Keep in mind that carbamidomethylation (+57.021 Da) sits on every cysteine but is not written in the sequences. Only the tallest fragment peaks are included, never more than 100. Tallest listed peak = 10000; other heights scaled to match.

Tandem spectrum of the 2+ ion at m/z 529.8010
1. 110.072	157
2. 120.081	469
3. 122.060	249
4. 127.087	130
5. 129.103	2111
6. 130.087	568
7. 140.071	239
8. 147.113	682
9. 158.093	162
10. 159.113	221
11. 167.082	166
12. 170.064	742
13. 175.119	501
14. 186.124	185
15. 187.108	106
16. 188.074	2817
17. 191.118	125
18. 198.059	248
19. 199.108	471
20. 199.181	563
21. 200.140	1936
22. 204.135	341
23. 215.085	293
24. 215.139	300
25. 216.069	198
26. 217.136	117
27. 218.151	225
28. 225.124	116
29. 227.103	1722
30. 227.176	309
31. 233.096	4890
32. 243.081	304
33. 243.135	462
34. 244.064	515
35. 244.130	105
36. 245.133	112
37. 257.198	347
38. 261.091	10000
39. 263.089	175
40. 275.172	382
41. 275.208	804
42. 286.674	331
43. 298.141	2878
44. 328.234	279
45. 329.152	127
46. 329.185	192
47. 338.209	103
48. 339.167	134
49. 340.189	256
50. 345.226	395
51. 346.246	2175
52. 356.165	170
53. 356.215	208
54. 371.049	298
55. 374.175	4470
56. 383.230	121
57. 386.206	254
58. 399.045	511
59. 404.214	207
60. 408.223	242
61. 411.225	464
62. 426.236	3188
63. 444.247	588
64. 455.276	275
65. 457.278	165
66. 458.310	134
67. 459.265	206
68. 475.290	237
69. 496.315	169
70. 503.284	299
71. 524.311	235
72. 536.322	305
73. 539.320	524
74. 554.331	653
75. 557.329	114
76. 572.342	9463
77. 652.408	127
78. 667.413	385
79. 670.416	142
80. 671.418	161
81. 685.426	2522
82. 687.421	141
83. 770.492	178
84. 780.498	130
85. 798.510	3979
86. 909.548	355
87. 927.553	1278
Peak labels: y1-H2O at 129.10, y1-NH3 at 130.09, y1 at 147.11, internal PE-CO at 199.11, internal LL-CO at 199.18, internal AK at 200.14, internal EL-CO at 215.14, internal EL-H2O at 225.12, internal PE at 227.10, internal LL at 227.18, a2 at 233.10, b2-H2O at 243.08, internal EL at 243.14, y2-H2O at 257.20, b2 at 261.09, y2 at 275.21, y5++ at 286.67, internal PEA at 298.14, y3-H2O at 328.23, internal EAK at 329.19, internal LPE at 340.19, y3 at 346.25, b3-H2O at 356.17, b3 at 374.18, internal LPEA at 411.23, internal PEAK at 426.24, y8-H2O++ at 455.28, y4-H2O at 457.28, y4 at 475.29, y5-H2O at 554.33, y5 at 572.34, y6-H2O at 667.41, y6 at 685.43, y7-H2O at 780.50, y7 at 798.51, y8-H2O at 909.55, y8 at 927.55
ID: MELLPEAKK (99%)
Modifications: none; Molecular formula: C47H83N11O14S; Precursor mass error: +3.1 ppm; Share of listed intensity explained: 80%; Order not shown by the fragments: none

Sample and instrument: The sample was taken from Homo sapiens. Frag. method: HCD.